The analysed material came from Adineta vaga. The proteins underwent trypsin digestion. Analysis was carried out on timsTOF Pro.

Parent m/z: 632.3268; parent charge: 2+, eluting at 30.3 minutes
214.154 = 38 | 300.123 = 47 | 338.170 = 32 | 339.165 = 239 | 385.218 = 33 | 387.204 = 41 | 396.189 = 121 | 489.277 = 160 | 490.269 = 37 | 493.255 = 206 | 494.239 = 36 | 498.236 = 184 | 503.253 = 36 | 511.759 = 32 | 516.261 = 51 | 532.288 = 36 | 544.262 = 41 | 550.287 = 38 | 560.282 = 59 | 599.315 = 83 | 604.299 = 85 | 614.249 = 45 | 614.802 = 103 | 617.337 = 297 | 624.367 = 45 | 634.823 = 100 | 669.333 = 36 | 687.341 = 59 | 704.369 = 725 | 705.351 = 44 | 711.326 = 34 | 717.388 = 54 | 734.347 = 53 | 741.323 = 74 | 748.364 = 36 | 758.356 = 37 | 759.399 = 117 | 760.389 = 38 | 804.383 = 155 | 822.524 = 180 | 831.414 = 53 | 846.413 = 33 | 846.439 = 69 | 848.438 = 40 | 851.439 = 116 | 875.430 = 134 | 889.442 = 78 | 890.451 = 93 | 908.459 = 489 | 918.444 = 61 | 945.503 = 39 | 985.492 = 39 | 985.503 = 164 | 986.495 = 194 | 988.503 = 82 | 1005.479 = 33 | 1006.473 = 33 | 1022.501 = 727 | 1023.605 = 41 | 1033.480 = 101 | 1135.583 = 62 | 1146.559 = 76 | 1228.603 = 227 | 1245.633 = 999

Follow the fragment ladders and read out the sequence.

The neutral mass calculated from the precursor m/z 632.3268 and charge 2+ is 1262.639 Da.

Beginning at water plus a proton (19.018), read the y ions from the C-terminus:
y? 489.277: +470.259 = an unassigned stretch
y? 617.337: +128.060 = Q
y? 704.369: +87.032 = S
y? 851.439: +147.070 = F
y? 908.459: +57.020 = G
y? 1022.501: +114.042 = N
y? 1135.583: +113.082 = L/I
Between the last y ion and the whole peptide (MH+): 128.06 = Q

Result: QLNGFSQ[gap 470.259], incomplete where a mass is shown. L = Leu or Ile.

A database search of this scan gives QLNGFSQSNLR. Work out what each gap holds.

470.259 = SNLR (calculated 470.260)
Calculated mass 1262.637 Da; observed 1262.639 Da.

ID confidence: 0.99
What each peak is: {"y4": 489.277, "y5": 617.337, "y6": 704.369, "y7": 851.439, "y8": 908.459, "y9": 1022.501, "y9++": 511.759, "y10": 1135.583, "b5": 560.282, "y3-NH3": 385.218, "y6-NH3": 687.341, "y8-H2O": 890.451, "y9-NH3": 1005.479, "b3-NH3": 339.165, "b4-NH3": 396.189, "a2": 214.154, "a5": 532.288}